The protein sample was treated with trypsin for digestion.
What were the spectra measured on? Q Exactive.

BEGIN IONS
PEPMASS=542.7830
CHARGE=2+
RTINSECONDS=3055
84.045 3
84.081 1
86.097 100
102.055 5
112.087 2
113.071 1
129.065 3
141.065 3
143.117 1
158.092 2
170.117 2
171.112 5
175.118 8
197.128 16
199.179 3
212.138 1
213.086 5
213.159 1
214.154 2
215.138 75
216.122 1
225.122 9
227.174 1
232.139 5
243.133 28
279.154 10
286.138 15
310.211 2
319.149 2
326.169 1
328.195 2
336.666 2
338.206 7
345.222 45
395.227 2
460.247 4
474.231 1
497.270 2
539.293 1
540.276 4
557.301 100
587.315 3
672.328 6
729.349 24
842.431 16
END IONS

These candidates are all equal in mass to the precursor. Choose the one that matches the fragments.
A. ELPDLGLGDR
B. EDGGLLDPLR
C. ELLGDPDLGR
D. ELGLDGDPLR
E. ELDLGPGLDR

Answer: C, ELLGDPDLGR. A count of matched b and y ions gives 4 for A, 1 for B, 11 for C, 7 for D and 6 for E.

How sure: confident, 99%
Labelled peaks: y1+ at 175.118; y2+ at 232.139; y3+ at 345.222; y4+ at 460.247; y5+ at 557.301; y5++ at 279.154; y6+ at 672.328; y6++ at 336.666; y7+ at 729.349; y8+ at 842.431; b2+ at 243.133; y1-NH3+ at 158.092; y3-NH3+ at 328.195; y5-H2O+ at 539.293; y5-NH3+ at 540.276; b2-H2O+ at 225.122; b3-H2O+ at 338.206; b4-H2O+ at 395.227; a1+ at 102.055; a2+ at 215.138; internal LG-CO at 143.117; internal LG at 171.112; internal LL-CO at 199.179; internal DP at 213.086; internal LL at 227.174; internal LGD at 286.138; internal PDL at 326.169; immonium E-H2O at 84.045; immonium L/I at 86.097; immonium R-NH3 at 112.087